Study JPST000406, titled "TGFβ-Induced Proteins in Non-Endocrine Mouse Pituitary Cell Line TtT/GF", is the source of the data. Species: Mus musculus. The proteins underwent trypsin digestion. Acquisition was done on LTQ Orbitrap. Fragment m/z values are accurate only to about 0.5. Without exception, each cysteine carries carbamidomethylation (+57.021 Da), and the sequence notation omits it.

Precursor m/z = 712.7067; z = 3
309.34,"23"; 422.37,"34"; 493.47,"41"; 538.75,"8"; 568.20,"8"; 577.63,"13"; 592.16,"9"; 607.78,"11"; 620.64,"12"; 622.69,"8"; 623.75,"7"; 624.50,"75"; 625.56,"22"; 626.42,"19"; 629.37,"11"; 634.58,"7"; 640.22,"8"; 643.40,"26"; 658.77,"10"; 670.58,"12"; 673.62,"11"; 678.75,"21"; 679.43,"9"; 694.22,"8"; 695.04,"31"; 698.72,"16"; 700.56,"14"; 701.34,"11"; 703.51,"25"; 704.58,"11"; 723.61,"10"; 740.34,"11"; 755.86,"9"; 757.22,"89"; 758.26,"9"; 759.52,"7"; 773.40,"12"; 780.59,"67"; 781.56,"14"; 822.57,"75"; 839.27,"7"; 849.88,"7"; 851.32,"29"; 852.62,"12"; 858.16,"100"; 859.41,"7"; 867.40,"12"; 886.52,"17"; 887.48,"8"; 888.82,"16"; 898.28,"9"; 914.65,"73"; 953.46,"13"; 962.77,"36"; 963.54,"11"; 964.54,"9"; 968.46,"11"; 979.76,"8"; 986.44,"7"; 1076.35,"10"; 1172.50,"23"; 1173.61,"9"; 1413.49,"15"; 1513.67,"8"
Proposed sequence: VIESTQDLGNDLAGVMALQR[Label:13C(6)]
Estimated confidence: 99%
Lower-ranked matches: nothing close
Calculated mass: 2135.0988 Da
Precursor error: -0.2 ppm
Matched intensity: 64%
Cleavages seen: 13 of 19
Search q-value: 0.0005
Taxon: Mus musculus
Order not shown by the fragments: V1-I2, S4-Q6, G9-D11, Q19-R20
Peaks accounted for:
* 858.16 = b17++
* 757.22 = b15++
* 624.50 = y5
* 822.57 = b16++
* 914.65 = b18++
* 780.59 = y7
* 493.47 = y4
* 962.77 = y18++
* 422.37 = y3
* 851.32 = y8
* 643.40 = b12++
* 1172.50 = b11
* 309.34 = y2
* 625.56 = y5 13C
* 886.52 = b8
* 781.56 = y7 13C
* 773.40 = b7
* 673.62 = y13-H2O++
* 740.34 = y14++
* 723.61 = y6
* 1173.61 = b11 13C
* 898.28 = y17++
* 887.48 = b8 13C
* 634.58 = b12-H2O++